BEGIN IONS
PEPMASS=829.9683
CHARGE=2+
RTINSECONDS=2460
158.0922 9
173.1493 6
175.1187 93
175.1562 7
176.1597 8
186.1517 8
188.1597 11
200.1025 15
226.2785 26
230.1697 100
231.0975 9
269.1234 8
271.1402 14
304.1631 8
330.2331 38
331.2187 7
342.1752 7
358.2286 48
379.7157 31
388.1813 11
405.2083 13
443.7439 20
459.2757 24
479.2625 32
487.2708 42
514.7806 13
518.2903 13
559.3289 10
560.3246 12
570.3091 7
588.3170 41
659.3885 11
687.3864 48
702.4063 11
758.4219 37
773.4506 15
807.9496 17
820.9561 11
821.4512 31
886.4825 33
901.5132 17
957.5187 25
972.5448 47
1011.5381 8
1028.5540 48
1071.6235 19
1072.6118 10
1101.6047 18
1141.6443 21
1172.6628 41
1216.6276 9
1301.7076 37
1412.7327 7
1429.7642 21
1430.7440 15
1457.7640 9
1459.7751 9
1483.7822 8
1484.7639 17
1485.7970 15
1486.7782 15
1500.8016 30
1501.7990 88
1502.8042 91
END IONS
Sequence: (+229.16)-QETVAQAALLTER (0.99)
Elemental formula: C68[13C]4H124N19[15N]O24
Monoisotopic mass: 1657.9202 Da
Intensity explained: 63%
Protein match: Kinesin-like protein KIFC1 (KIFC1, Q9BW19)
Measured neutral mass: 1657.922 Da
Residues whose order the peaks leave open: none
Labelled peaks: 158.09 = y1-NH3, 175.12 = y1, 200.10 = AQ internal, 230.17 = whole tag, 231.10 = ET internal, 271.14 = AQA internal, 304.16 = y2, 330.23 = a1, 342.18 = AQAA internal, 358.23 = b1, 388.18 = y3-NH3, 405.21 = y3, 459.28 = a2, 487.27 = b2, 518.29 = y4, 560.32 = a3, 570.31 = b3-H2O, 588.32 = b3, 659.39 = a4, 687.39 = b4, 702.41 = y6, 758.42 = b5, 773.45 = y7, 820.96 = precursor-H2O(2+), 821.45 = precursor-NH3(2+), 886.48 = b6, 901.51 = y8, 957.52 = b7, 972.54 = y9, 1011.54 = b8-NH3, 1028.55 = b8, 1071.62 = y10, 1141.64 = b9, 1172.66 = y11, 1301.71 = y12

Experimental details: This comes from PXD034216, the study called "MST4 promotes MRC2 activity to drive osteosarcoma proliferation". Derived from Homo sapiens. Proteolysis was carried out with trypsin. Acquired on Orbitrap Fusion with HCD.